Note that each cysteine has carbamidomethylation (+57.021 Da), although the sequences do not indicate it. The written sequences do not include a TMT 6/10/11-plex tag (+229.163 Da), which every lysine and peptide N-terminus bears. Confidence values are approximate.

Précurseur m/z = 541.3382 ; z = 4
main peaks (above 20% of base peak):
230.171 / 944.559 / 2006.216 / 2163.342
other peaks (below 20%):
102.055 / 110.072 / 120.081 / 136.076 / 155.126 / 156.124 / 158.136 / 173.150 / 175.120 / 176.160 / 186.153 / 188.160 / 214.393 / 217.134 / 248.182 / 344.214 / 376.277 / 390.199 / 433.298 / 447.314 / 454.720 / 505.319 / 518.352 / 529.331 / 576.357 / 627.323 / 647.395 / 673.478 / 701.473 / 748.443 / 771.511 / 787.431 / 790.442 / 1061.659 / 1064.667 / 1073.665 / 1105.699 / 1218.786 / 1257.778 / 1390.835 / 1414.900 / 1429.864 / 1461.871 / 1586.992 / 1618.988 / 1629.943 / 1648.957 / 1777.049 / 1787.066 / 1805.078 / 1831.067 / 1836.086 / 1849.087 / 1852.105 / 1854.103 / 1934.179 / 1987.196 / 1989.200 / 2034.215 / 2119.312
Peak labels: 376.277 is y1 +K, 505.319 is y2 +E, 576.357 is y3 +A, 647.395 is y4 +A, 748.443 is y5 +T, 1105.699 is y6 +K, 1218.786 is y7 +I, 1390.835 is y9 +GD, 1461.871 is y10 +A, 344.214 is b1 +N, 701.473 is b2 +K, 944.559 is b5 +AGD, 529.331 is b6++ +I, 1414.900 is b7 +K, 1586.992 is b9 +TA, 1787.066 is b11 +AE, 673.478 is a2, 102.055 is immonium E, 230.171 is tag ion
Putative IDs:
1. NKAGDIKTAAEK (0.99)
Modified residues: only the fixed ones; Chemical formula: C84[13C]16H172N20[15N]4O27; Theoretical neutral mass: 2161.3242 Da; Mass error: -0.2 ppm; Bond coverage: 10 of 11; Protein match: U3 small nucleolar ribonucleoprotein protein MPP10 (MPHOSPH10, O00566); Organism: Homo sapiens; Order not shown by the fragments: G4-D5

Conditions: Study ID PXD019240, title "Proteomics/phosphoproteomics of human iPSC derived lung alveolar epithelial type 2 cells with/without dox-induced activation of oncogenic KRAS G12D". Taxonomy: Homo sapiens. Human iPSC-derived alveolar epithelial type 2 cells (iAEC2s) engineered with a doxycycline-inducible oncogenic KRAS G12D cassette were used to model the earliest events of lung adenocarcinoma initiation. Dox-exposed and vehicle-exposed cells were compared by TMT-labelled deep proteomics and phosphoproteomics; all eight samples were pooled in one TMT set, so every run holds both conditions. Conditions of this sample: strain: iPSC line with NKX2-1 GFP and SFTPC tdTomato reporters; material: iPSC-derived alveolar epithelial type 2 cells; genotype: doxycycline-inducible KRAS G12D in AAVS1; extract: whole proteome; tmt mix: doxycycline vs vehicle. Proteolytic enzyme: trypsin. Acquisition was done on Q Exactive HF-X. Processing: isotope clusters collapsed and converted to charge 1; other peaks left as measured.